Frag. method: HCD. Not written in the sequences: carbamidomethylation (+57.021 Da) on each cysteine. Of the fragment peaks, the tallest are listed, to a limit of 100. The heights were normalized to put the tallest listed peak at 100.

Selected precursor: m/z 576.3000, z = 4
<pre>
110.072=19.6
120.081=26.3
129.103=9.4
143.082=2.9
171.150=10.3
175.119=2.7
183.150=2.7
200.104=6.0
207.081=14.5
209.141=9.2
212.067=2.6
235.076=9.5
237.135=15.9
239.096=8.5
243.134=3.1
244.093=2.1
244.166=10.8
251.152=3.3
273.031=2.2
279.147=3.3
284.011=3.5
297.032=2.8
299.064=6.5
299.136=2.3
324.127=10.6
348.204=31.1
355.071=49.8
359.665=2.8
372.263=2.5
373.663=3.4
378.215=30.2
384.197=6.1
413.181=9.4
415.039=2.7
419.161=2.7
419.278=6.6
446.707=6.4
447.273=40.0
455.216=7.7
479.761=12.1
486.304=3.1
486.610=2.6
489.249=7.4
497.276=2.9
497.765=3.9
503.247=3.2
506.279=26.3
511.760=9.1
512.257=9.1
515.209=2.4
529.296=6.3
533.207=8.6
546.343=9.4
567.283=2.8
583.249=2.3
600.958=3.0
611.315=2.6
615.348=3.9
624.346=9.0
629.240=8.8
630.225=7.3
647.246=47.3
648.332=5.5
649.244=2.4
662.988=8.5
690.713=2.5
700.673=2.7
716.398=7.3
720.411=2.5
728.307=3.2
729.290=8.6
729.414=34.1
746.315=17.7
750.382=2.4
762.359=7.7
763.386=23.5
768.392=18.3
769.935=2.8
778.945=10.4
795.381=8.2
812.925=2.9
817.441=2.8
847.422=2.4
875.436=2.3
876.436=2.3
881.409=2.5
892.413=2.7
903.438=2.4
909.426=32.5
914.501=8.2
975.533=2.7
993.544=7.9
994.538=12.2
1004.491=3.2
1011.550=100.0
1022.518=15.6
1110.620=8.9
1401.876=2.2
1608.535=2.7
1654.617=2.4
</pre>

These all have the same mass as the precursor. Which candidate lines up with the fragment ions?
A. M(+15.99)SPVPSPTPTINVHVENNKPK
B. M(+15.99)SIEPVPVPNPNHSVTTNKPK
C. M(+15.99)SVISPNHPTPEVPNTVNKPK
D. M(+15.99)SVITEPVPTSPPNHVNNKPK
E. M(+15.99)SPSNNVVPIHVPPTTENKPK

Answer: E, M(+15.99)SPSNNVVPIHVPPTTENKPK. Ion matches (b and y): 5 for A, 6 for B, 4 for C, 4 for D and 19 for E.

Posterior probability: 90%
Labelled peaks:
244.166 → y2
372.263 → y3
486.304 → y4
615.348 → y5
716.398 → y6
817.441 → y7
914.501 → y8
1011.550 → y9
506.279 → y9 2+
1110.620 → y10
624.346 → y11 2+
729.414 → y13 2+
486.610 → y13 3+
778.945 → y14 2+
235.076 → b2
419.161 → b4
533.207 → b5
647.246 → b6
746.315 → b7
129.103 → y1-H2O
993.544 → y9-H2O
994.538 → y9-NH3
497.276 → y9-H2O 2+
497.765 → y9-NH3 2+
720.411 → y13-H2O 2+
769.935 → y14-H2O 2+
583.249 → b6-CH4SO
629.240 → b6-H2O
630.225 → b6-NH3
728.307 → b7-H2O
729.290 → b7-NH3
207.081 → a2
209.141 → int. HV-CO
237.135 → int. HV
244.093 → int. EN
251.152 → int. IH
299.136 → int. PSN
348.204 → int. PIH
413.181 → int. PSNN
447.273 → int. VPIH
611.315 → int. PSNNVV
110.072 → imm. H